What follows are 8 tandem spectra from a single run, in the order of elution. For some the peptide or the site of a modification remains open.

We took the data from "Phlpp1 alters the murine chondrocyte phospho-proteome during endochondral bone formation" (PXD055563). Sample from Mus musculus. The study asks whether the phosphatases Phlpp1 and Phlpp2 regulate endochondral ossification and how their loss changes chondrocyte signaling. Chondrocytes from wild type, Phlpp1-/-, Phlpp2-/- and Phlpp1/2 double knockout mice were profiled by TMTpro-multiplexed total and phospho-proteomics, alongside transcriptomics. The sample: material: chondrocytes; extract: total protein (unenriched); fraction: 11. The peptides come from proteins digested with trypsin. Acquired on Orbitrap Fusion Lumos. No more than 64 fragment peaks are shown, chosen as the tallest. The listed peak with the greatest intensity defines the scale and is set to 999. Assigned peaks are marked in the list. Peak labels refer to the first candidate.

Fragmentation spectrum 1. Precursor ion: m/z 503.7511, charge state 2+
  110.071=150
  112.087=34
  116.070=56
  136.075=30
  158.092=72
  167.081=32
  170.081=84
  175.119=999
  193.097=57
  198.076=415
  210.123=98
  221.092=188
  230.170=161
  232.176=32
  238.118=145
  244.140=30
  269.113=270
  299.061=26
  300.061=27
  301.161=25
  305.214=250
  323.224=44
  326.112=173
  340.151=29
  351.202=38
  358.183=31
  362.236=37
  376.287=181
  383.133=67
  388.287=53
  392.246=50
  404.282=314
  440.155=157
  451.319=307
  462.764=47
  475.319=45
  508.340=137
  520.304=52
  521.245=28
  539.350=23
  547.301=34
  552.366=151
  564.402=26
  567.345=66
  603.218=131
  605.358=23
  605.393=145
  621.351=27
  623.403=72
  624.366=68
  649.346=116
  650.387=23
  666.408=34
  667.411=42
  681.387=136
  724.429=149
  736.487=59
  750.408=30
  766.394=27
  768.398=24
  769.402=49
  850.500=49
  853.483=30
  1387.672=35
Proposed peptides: unidentified

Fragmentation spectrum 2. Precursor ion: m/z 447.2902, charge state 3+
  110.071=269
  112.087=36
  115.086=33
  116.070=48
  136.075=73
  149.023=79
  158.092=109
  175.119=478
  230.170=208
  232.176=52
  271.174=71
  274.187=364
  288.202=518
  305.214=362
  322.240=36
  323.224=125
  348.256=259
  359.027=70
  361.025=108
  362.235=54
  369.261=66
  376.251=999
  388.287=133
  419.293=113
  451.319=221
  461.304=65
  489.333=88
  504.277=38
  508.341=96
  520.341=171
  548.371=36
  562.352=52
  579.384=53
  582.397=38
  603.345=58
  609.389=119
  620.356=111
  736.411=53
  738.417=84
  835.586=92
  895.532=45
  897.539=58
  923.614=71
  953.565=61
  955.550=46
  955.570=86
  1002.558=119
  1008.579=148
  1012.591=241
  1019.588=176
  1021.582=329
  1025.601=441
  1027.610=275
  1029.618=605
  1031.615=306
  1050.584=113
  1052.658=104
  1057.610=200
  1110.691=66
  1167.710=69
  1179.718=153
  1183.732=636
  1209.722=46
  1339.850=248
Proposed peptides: unidentified

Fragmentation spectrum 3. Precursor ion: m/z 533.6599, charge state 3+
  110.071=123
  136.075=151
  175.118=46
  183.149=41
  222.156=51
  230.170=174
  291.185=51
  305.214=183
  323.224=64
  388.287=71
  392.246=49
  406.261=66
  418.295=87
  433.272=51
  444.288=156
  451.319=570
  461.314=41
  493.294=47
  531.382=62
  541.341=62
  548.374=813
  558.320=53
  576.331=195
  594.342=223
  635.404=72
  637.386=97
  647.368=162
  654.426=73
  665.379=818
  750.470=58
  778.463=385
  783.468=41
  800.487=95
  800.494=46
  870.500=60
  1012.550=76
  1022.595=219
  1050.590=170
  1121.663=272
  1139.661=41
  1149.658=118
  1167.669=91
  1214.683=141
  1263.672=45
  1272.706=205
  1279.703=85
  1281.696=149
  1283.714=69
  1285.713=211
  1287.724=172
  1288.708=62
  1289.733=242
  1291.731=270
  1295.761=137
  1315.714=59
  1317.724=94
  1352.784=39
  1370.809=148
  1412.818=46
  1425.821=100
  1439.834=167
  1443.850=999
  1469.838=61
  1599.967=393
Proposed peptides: no confident match

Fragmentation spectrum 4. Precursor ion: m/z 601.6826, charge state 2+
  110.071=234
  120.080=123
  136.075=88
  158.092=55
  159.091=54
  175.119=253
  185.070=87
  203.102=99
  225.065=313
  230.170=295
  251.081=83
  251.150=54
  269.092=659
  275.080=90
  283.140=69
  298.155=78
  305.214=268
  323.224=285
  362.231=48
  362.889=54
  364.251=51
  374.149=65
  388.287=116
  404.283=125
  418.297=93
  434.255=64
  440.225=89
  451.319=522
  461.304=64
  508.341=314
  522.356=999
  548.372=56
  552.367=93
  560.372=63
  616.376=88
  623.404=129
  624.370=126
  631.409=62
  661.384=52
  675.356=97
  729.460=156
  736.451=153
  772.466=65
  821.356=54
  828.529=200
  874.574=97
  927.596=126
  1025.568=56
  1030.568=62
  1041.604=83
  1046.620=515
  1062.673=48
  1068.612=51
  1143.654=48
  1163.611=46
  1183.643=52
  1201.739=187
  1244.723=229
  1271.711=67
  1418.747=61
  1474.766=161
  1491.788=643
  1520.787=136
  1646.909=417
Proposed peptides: none found

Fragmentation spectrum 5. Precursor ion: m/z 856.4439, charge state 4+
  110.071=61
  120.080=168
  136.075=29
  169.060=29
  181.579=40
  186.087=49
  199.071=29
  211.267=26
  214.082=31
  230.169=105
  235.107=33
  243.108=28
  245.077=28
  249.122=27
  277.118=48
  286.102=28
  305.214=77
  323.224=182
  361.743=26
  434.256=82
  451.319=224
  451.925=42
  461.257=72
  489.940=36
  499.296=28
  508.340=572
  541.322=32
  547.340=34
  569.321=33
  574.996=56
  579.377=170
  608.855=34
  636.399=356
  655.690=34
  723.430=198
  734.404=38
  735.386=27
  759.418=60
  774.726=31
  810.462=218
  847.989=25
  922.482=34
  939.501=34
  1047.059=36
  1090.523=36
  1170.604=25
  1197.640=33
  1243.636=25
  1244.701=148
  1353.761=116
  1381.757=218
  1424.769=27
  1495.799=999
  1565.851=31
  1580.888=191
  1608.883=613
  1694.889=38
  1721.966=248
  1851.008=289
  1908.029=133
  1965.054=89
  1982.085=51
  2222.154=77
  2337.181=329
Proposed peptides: no peptide assigned

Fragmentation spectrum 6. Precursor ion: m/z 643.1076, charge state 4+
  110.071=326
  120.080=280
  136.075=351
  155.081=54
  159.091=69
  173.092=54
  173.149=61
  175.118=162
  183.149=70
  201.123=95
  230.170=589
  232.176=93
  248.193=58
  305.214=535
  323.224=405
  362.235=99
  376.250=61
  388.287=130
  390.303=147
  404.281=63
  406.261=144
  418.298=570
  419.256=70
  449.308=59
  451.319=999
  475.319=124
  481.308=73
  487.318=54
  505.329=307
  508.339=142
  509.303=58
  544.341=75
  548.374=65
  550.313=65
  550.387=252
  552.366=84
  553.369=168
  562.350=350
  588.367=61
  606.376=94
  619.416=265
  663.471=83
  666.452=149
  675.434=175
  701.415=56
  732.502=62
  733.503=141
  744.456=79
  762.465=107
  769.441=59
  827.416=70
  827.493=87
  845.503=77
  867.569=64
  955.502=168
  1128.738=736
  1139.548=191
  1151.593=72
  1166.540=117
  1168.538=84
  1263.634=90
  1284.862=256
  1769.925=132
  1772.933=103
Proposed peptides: unassigned

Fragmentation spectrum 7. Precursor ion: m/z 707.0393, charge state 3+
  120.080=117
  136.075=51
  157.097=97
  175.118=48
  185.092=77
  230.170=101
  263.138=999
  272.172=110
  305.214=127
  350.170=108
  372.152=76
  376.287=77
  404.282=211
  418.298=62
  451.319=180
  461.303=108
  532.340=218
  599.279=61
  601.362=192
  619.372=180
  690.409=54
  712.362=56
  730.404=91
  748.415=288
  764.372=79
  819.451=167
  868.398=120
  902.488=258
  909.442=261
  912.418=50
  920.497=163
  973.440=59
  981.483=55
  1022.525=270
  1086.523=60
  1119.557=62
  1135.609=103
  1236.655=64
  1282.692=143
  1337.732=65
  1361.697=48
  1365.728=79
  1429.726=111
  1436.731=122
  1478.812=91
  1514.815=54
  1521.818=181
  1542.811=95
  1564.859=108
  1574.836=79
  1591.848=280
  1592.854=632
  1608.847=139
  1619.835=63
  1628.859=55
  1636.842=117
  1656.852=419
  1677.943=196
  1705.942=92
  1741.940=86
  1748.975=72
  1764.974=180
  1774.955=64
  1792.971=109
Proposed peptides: none found

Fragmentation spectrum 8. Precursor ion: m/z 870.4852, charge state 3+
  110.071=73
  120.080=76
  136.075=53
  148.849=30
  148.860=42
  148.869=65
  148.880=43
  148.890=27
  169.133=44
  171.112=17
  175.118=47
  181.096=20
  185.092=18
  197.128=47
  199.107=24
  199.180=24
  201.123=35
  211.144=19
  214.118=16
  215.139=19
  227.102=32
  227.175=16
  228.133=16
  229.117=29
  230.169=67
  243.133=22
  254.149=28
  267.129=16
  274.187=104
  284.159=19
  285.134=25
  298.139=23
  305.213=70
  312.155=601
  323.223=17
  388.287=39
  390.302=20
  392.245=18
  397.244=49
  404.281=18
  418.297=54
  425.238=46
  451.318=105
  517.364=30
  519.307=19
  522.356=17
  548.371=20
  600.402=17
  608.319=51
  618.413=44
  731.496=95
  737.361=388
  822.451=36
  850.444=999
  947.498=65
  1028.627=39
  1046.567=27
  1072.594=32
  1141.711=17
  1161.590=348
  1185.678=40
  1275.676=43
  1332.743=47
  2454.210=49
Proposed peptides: no confident match
Several fragments fit a peptide of similar m/z: [+304.2071]-LVTLPEAIHFLTEIQVLDVR [z=3] - y1 175.118, y2 274.187, b2 517.364, b3 618.413, b4 731.496, b7 1028.627, y9 1072.594, b8 1141.711, y10 1185.678